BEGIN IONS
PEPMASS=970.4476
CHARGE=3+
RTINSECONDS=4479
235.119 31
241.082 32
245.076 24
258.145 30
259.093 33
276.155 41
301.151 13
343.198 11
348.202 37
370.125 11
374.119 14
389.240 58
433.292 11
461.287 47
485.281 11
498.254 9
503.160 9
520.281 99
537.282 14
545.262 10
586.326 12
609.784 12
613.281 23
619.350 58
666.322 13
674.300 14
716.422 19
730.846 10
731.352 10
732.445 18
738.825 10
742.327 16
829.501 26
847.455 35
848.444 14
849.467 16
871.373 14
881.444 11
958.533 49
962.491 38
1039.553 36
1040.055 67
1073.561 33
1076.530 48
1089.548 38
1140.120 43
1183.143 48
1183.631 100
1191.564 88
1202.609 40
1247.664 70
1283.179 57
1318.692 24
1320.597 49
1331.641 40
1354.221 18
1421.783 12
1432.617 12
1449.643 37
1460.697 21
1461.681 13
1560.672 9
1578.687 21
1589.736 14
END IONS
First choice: IPHIPGTLEDEEEEEDNDDIVMLEK (0.99)
Modifications: none | Calculated mass: 2908.3172 Da | Matched intensity: 63% | Bonds covered: 19 of 24 | Measured neutral mass: 2908.321 Da | Residues the ladder does not order: I1-H3, P5-T7, E24-K25
Matched peaks:
mz,ion
235.119,int PH
241.082,int EE-H2O
245.076,int ED
258.145,y2-H2O
259.093,int EE
276.155,y2
348.202,b3
374.119,int EDE
389.240,y3
433.292,a4
461.287,b4
498.254,int PGTLE
503.160,int EDEE
520.281,y4
537.282,b10++
613.281,int PGTLED
619.350,y5
666.322,b12++
716.422,b7
730.846,b13++
731.352,b13++ isotope
732.445,y6
829.501,b8
847.455,y7
958.533,b9
962.491,y8
1073.561,b10
1076.530,y9
1191.564,y10
1202.609,b11
1320.597,y11
1331.641,b12
1432.617,y12-NH3
1449.643,y12
1460.697,b13
1560.672,y13-H2O
1578.687,y13
1589.736,b14

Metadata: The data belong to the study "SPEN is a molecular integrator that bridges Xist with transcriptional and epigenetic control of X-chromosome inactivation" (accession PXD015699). The sample was obtained from Mus musculus. Conditions of this sample: material: nuclear extract; extract: GFP-trap immunoprecipitate. Proteins were cut into peptides with trypsin. Fragmentation by HCD; spectra measured on Q Exactive HF-X.